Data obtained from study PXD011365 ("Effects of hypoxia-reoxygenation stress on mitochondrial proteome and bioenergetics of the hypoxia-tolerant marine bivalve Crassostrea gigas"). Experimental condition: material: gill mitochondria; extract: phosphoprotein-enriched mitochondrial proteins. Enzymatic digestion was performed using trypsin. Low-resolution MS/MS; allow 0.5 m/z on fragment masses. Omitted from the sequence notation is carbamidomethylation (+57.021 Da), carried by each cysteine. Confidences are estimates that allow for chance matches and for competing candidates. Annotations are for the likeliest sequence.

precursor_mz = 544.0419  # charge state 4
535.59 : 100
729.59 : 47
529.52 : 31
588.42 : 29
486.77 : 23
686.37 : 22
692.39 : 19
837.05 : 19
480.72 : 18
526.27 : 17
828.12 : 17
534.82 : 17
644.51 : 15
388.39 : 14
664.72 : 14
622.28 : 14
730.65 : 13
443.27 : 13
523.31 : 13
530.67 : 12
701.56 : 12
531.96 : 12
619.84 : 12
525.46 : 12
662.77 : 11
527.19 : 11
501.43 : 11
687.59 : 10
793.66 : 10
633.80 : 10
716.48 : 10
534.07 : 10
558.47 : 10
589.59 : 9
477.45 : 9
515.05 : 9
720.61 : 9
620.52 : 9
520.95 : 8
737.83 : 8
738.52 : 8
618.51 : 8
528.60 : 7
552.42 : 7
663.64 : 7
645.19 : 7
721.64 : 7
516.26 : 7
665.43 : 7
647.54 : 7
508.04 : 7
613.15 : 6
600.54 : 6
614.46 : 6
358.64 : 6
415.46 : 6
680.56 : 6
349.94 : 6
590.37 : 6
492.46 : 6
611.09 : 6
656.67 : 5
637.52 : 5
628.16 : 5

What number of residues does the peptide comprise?
Number of residues: 18.

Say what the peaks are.
388.39 y3; 501.43 y4; 588.42 y5; 716.48 y6; 614.46 b10^2; 729.59 b12^2; 793.66 b13^2; 837.05 b14^2; 529.52 b13^3 or y9-H2O^2; 589.59 y5+i

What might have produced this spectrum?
{"VSRLEEDLRETEQSLLQK": 0.99}

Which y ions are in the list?
y3, y4, y5 and y6.